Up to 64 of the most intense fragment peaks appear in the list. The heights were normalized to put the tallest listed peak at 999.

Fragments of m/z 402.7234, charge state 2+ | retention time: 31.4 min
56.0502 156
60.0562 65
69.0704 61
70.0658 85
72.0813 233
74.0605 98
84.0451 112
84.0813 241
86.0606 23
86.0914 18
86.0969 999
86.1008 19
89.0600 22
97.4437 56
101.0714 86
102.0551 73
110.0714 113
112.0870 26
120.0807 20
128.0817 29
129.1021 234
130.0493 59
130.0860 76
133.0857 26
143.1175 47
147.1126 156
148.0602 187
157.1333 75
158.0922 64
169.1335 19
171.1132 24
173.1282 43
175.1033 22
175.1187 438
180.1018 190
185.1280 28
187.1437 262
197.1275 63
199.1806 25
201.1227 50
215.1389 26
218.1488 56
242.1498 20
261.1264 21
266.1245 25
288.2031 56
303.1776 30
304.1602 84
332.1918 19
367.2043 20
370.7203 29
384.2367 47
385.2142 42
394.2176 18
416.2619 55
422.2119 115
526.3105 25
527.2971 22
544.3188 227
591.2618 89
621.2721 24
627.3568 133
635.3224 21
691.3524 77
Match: LM(ox)QAAVR
Reliability: 90%
Precursor mass error: -0.1 ppm | Share of listed intensity explained: 44% | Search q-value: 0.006 | Species: Mus musculus
Fragment ions: immonium V (72.08), immonium Q-NH3 (84.05), immonium L/I (86.10), immonium Q (101.07), immonium R-NH3 (112.09), y1-NH3+ (158.09), y1+ (175.12), b2-CH4SO+ (197.13), internal AAV (242.15), b2+ (261.13), y4+ (416.26), y5-NH3+ (527.30), y5+ (544.32), y6-CH4SO+ (627.36), y6+ (691.35)

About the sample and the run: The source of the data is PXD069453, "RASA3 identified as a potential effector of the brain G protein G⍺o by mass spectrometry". Derived from Mus musculus. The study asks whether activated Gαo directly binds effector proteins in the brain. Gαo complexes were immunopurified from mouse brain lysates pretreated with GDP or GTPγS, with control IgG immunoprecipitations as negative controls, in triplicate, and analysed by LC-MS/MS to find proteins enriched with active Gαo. Peptides were generated by digestion with trypsin. For these measurements the instrument was Q Exactive Plus and fragmentation was done by HCD.